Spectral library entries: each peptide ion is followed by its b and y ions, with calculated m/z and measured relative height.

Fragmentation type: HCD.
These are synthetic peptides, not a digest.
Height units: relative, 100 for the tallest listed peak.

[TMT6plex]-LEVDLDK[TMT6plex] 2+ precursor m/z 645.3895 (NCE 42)
343.2543	45	b1
376.2757	100	y1
472.2969	66	b2
491.3027	16	y2
571.3653	16	b3
604.3867	27	y3
686.3922	54	b4
719.4137	13	y4
799.4763	6	b5
818.4821	8	y5
914.5032	13	b6
947.5247	6	y6

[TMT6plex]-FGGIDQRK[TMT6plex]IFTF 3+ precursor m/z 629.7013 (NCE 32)
267.1339	1	y2
377.2386	2	b1
491.2816	1	b3
584.8557	100	y7^2
604.3656	3	b4
719.3926	54	b5
755.9326	3	y11^2
884.5443	1	y5

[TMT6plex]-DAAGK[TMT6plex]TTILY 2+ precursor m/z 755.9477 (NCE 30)
182.0812	1	y1
295.1652	3	y2
345.1971	19	b1
416.2343	9	b2
451.2790	8	b5^2
487.2714	7	b3
501.8029	11	b6^2
544.2928	2	b4
552.3267	63	b7^2
608.8687	100	b8^2
665.4108	92	b9^2
901.5507	1	b5
1024.6240	3	y7
1095.6611	3	y8
1103.6461	1	b7
1166.6982	4	y9

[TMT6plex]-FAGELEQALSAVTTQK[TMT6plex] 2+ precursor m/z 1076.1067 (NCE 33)
376.2757	76	y1
377.2386	68	b1
448.2757	56	b2
504.3343	46	y2
505.2972	18	b3
605.3820	53	y3
634.3398	87	b4
706.4297	88	y4
747.4238	44	b5
805.4981	37	y5
876.4664	65	b6
963.5672	69	y7
1004.5250	48	b7
1075.5621	100	b8
1147.6884	31	y9
1188.6462	36	b9
1346.7153	10	b11
1404.7896	17	y11
1445.7838	16	b12
1517.8737	10	y12
1546.8314	5	b13
1646.9163	2	y13
1647.8792	2	b14
1703.9377	5	y14
1774.9749	4	y15
1775.9377	5	b15

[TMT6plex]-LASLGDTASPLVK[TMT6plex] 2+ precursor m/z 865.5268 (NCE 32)
343.2543	59	b1
376.2757	100	y1
414.2914	52	b2
475.3441	34	y2
501.3234	50	b3
588.4282	4	y3
614.4075	39	b4
671.4290	16	b5
685.4810	94	y4
772.5130	39	y5
786.4559	93	b6
843.5501	29	y6
887.5035	22	b7
944.5978	63	y7
958.5406	31	b8
1045.5728	51	b9
1059.6248	11	y8
1116.6462	42	y9
1142.6255	2	b10
1229.7302	14	y10
1255.7096	19	b11
1316.7623	23	y11
1354.7780	24	b12
1387.7994	28	y12

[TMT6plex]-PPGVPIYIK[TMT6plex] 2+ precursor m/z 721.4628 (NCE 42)
327.2230	12	b1
376.2757	100	y1
424.2757	1	b2
481.2972	64	b3
489.3598	41	y2
580.3656	72	b4
652.4232	42	y3
677.4184	3	b5
765.5072	5	y4
790.5024	11	b6
862.5599	75	y5
953.5658	8	b7
961.6284	3	y6
1018.6498	3	y7
1066.6498	3	b8
1115.7026	13	y8

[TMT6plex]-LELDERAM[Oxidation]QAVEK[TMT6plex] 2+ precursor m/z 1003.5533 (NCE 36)
343.2543	26	b1
376.2757	100	y1
472.2969	30	b2
505.3183	46	y2
585.3809	11	b3
589.3317	11	y8^2
604.3867	20	y3
653.8530	57	y9^2
666.3450	2	b9^2
675.4238	18	y4
700.4079	92	b4
711.3665	3	y10^2
751.3978	3	b11^2
767.9084	8	y11^2
803.4824	16	y5
815.9190	5	b12^2
829.4504	21	b5
985.5516	23	b6
1056.5887	7	b7
1306.6986	8	y9
1421.7256	3	y10
1630.8308	5	b12

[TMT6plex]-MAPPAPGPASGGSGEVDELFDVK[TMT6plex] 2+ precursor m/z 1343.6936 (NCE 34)
361.2107	33	b1
376.2757	27	y1
432.2478	98	b2
475.3441	59	y2
529.3006	16	b3
590.3711	12	y3
626.3533	1	b4
697.3904	53	b5
737.4395	8	y4
850.5236	6	y5
851.4647	6	b7
918.4648	3	y16^2
946.9756	1	y17^2
979.5662	13	y6
995.5020	29	y18^2
1019.5546	3	b9
1031.0205	4	y19^2
1079.5469	4	y20^2
1094.5931	4	y7
1106.5865	2	b10
1128.0732	100	y21^2
1163.6080	9	b11
1193.6615	3	y8
1220.6295	1	b12
1307.6615	1	b13
1379.7256	3	y10
1466.7576	2	y11
1523.7791	2	y12
1580.8005	3	y13
1667.8325	2	y14
1707.8209	1	b17
1835.9225	1	y16
1989.9967	5	y18